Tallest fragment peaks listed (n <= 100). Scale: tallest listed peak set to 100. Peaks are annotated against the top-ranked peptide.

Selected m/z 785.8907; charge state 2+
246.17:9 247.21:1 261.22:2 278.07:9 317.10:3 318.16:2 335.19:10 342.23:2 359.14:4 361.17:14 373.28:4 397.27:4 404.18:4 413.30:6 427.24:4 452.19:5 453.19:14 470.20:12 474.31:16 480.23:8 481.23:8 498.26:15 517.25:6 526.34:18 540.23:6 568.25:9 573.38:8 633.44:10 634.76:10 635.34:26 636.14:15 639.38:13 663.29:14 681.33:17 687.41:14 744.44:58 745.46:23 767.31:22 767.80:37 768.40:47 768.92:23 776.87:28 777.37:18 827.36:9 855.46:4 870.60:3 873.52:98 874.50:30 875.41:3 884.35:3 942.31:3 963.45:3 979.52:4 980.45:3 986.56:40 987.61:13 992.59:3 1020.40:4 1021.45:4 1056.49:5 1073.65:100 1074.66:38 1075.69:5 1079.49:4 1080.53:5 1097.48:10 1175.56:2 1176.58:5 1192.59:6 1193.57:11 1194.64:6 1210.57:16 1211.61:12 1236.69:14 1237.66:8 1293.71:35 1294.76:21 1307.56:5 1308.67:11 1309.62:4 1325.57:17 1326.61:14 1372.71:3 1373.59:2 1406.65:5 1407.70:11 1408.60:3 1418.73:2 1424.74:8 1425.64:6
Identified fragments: 246.17 y2 | 261.22 b2-NH3 | 278.07 b2 | 317.10 b3-H2O | 318.16 b3-NH3 | 335.19 b3 | 361.17 y3 | 470.20 a4 | 474.31 y4 | 480.23 b4-H2O | 481.23 b4-NH3 | 498.26 b4 | 568.25 b5-NH3 | 573.38 y5 | 681.33 b6-NH3 | 687.41 y6 | 744.44 y7 | 745.46 y7 13C | 776.87 prec-H2O^2+ | 827.36 b7 | 855.46 y8-H2O | 873.52 y8 | 874.50 y8 13C | 884.35 b8 | 986.56 y9 | 987.61 y9 13C | 1056.49 y10-NH3 | 1073.65 y10 | 1074.66 y10 13C | 1079.49 b10-H2O | 1080.53 b10-NH3 | 1097.48 b10 | 1192.59 b11-H2O | 1193.57 b11-NH3 | 1194.64 b11-NH3 13C | 1210.57 b11 | 1211.61 b11 13C | 1236.69 y11 | 1237.66 y11 13C | 1293.71 y12 | 1294.76 y12 13C | 1307.56 b12-H2O | 1308.67 b12-NH3 | 1309.62 b12-NH3 13C | 1325.57 b12 | 1326.61 b12 13C | 1406.65 b13-H2O | 1407.70 y13 | 1408.60 y13 13C | 1424.74 b13 | 1425.64 b13 13C
Likeliest peptide: YNGYSIEGNVLDVK (99%)
Modified residues: none | Chemical formula: C70H107N17O24 | Theoretical neutral mass: 1569.7675 Da | Precursor error: -0.4 ppm | Bond coverage: 13 of 13 | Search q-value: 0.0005 | Protein match: Serine/arginine (SR)-type shuttling mRNA binding protein HRB1 (HRB1, P38922) | Position in protein: 321-334 | Organism: Saccharomyces cerevisiae | Measured neutral mass: 1569.767 Da | Order not fixed by the main ion series: none

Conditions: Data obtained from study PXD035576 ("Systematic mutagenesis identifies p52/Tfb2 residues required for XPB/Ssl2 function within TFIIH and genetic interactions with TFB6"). Material from Saccharomyces cerevisiae was analysed. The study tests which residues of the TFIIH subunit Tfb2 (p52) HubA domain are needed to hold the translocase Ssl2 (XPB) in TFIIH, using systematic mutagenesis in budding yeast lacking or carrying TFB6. Protein digestion was performed with trypsin. Spectra from Orbitrap Eclipse. Fragments were measured at unit resolution, so match them within 0.5 m/z.